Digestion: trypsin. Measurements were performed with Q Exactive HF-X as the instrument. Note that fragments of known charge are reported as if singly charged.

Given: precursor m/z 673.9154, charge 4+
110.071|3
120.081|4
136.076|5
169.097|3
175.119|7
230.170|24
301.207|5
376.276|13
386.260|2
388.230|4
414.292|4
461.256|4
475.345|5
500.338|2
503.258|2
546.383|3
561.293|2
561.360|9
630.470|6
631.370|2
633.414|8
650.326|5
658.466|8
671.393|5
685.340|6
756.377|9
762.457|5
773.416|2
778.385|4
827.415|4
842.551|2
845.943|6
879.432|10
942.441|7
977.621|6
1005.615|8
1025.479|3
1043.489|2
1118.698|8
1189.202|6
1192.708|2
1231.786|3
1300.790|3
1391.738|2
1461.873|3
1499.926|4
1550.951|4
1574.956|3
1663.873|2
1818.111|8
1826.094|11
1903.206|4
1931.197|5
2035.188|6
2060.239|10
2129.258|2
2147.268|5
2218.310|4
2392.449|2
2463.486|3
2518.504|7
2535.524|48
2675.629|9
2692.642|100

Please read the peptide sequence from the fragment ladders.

Neutral mass 2691.632 Da (precursor m/z 673.9154, 4+).

Starting from water plus a proton (19.018), the y series reads from the C-terminus:
y1 376.276: +357.258 = K(+229.16)
y2 475.345: +99.069 = V
y3 546.383: +71.038 = A
y4 633.414: +87.031 = S
y5 762.457: +129.043 = E
y? 1461.873: +699.416 = a gap (residues unknown)
y? 1574.956: +113.083 = L/I
y? 2035.188: +460.232 = a gap (residues unknown)
y? 2392.449: +357.261 = K(+229.16)
Remainder from the last y ion to MH+: 300.19 = A with the terminal +229.16

b ladder from the N-terminus, baseline proton = 1.007:
b1 301.207: +300.200 = A with the terminal +229.16
b2 658.466: +357.259 = K(+229.16)
b4 842.551: +184.085 = a mass that would fit P + S
b5 1005.615: +163.064 = Y
b6 1118.698: +113.083 = L/I
b7 1231.786: +113.088 = L/I
b? 1818.111: +586.325 = a gap (residues unknown)
b? 1931.197: +113.086 = L/I
b? 2060.239: +129.042 = E
b? 2147.268: +87.029 = S
b? 2218.310: +71.042 = A
From the end of the b ladder to the whole peptide (MH+, less water): 456.32 = a mass that would fit K(+229.16) + V

So far the sequence reads (tmt)-AK(tmt)<gap 184.085>YLL<gap 586.325>LESAVK(tmt), with masses in place of the unread parts. Mass does not tell L from I, so L stands for either.

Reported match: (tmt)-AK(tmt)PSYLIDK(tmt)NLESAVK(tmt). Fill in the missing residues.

The gap of 184.085 is PS, calculated 184.085.
The gap of 586.325 is DK(tmt)N, calculated 586.328.
Peptide mass: 2691.635 Da (calculated).

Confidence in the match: 99%
Ions assigned: imm(Y) = 136.076, intact tag = 230.170, b1 = 301.207, y1 = 376.276, y2 = 475.345, y3 = 546.383, a2 = 630.470, y4 = 633.414, b2 = 658.466, y5 = 762.457, b4 = 842.551, a5 = 977.621, b5 = 1005.615, b6 = 1118.698, b7 = 1231.786, y9 = 1461.873, y10 = 1574.956, b10 = 1818.111, a11 = 1903.206, b11 = 1931.197, y14 = 2035.188, b12 = 2060.239, b13-H2O = 2129.258, b13 = 2147.268, b14 = 2218.310, y15 = 2392.449, precursor = 2692.642